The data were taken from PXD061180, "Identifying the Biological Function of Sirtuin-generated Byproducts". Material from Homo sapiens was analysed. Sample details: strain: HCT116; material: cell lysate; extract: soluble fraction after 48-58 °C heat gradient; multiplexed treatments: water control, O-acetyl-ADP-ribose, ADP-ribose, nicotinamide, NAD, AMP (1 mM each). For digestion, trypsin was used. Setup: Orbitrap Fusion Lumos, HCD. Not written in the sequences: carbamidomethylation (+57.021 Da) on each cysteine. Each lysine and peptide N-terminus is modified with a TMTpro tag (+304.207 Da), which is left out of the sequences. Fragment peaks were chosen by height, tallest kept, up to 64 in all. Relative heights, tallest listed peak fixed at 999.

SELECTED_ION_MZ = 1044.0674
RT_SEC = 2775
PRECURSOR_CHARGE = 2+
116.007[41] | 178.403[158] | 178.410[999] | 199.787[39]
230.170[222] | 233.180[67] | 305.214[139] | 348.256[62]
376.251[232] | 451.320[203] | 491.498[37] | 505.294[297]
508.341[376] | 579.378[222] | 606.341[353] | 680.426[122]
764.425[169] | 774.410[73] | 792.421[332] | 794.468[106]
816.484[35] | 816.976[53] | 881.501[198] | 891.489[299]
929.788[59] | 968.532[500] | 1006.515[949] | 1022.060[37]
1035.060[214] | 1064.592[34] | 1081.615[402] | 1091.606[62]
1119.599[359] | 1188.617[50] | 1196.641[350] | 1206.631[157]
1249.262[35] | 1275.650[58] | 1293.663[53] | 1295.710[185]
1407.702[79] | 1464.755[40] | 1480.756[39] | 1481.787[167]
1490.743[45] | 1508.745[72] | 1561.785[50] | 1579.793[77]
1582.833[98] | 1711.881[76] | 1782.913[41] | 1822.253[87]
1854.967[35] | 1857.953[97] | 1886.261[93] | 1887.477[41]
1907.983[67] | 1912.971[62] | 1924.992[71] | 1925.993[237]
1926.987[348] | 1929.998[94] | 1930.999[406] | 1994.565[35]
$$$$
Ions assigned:
y(1): 451.320
y(2): 508.341
y(3): 579.378
y(4): 680.426
y(5): 794.468
y(6): 881.501
y(7): 968.532
y(8): 1081.615
y(9): 1196.641
y(10): 1295.710
y(11): 1481.787
y(12): 1582.833
y(13): 1711.881
b(1): 376.251
b(2): 505.294
b(3): 606.341
b(4): 792.421
b(5): 891.489
b(6): 1006.515
b(7): 1119.599
b(8): 1206.631
b(9): 1293.663
b(10): 1407.702
b(11): 1508.745
b(12): 1579.793
y(8)-17: 1064.592
y(11)-17: 1464.755
b(4)-18: 774.410
b(8)-18: 1188.617
b(9)-18: 1275.650
b(11)-18: 1490.743
b(12)-18: 1561.785
a(1): 348.256
a(4): 764.425
a(7): 1091.606
a(11): 1480.756
p-18^2: 1035.060
whole tag: 305.214
ID: AETWVDISSNTAGK - 0.99
Modifications: only the fixed ones; Error: +0.5 ppm; Matched intensity: 68%; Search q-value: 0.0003; Protein match: Neutral alpha-glucosidase AB (GANAB, Q14697); Termini: one end was not made by the enzyme